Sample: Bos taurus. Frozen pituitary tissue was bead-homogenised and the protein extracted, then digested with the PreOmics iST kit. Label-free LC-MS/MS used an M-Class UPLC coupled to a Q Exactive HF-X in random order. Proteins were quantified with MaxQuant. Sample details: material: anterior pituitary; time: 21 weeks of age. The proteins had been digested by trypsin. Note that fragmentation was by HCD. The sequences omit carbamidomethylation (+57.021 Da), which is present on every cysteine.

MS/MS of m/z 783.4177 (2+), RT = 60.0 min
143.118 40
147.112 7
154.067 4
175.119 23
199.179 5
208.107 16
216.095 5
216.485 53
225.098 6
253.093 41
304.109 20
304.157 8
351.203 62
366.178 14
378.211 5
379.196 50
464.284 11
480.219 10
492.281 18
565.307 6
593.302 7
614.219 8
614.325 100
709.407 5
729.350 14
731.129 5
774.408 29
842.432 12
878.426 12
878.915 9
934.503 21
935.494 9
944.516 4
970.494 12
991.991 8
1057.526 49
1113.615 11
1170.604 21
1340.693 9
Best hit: QPGIISQLDPVNER, 99%
Mods: none | Formula: C67H112N20O23 | Calculated mass: 1564.8209 Da | Intensity explained: 54% | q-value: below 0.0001 | Protein: ATP-dependent RNA helicase A (DHX9, Q28141) | Residues: 1114-1127 | Species: Bos taurus | Precursor neutral mass: 1564.821 Da | Order taken from the database: Q1-P2, G3-I4, P10-N12
Fragment ions:
614.325 → y(5)
379.196 → b(4)-NH3
1057.526 → y(9)
774.408 → p-H2O^2
175.119 → y(1)
934.503 → b(9)-H2O
1170.604 → y(10)
492.281 → b(5)-NH3
208.107 → b(2)-H2O
729.350 → y(6)
842.432 → y(7)
970.494 → y(8)
1340.693 → y(12)
935.494 → b(9)-NH3
304.157 → y(2)
216.095 → int. SQ
378.211 → b(4)-H2O